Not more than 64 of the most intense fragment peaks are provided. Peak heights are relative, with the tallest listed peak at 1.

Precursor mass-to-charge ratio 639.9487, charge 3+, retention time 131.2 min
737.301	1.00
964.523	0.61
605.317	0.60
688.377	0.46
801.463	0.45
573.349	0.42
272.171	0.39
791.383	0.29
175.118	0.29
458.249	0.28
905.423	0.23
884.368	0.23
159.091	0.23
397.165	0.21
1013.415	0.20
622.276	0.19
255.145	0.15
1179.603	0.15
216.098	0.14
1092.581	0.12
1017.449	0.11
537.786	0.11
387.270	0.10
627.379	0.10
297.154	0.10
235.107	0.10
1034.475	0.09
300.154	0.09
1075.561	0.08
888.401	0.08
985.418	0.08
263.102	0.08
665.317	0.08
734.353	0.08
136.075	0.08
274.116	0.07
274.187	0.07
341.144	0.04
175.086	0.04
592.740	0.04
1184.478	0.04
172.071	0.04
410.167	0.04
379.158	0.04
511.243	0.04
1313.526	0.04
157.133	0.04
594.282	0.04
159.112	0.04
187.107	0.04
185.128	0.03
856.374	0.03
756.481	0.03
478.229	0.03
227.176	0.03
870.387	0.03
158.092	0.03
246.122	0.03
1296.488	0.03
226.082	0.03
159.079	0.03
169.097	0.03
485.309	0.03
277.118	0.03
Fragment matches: 175.118 y1 +R, 272.171 y2 +P, 458.249 y3 +W, 605.317 y4 +F, 734.353 y5 +E, 791.383 y6 +G, 905.423 y7 +N, 1034.475 y8 +E, 397.165 b3 +C[Pyro-carbamidomethyl]PR, 622.276 b5 +PQ, 737.301 b6 +D, 884.368 b7 +F, 1013.415 b8 +E, 1184.478 b10 +NG, 592.740 b10++, 1313.526 b11 +E, 158.092 y1-NH3, 255.145 y2-NH3, 888.401 y7-NH3, 1017.449 y8-NH3, 379.158 b3-H2O, 1296.488 b11-NH3, 594.282 a5, 856.374 a7, 985.418 a8, 172.071 internal-NG, 235.107 internal-DF-CO, 263.102 internal-DF, 277.118 internal-FE, 341.144 internal-PQD, 159.091 immonium W
Call: C[Pyro-carbamidomethyl]PRPQDFENGEFWPR [70%]
Observed mass: 1916.824 Da

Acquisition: Protease: trypsin. MS used: Q Exactive Plus.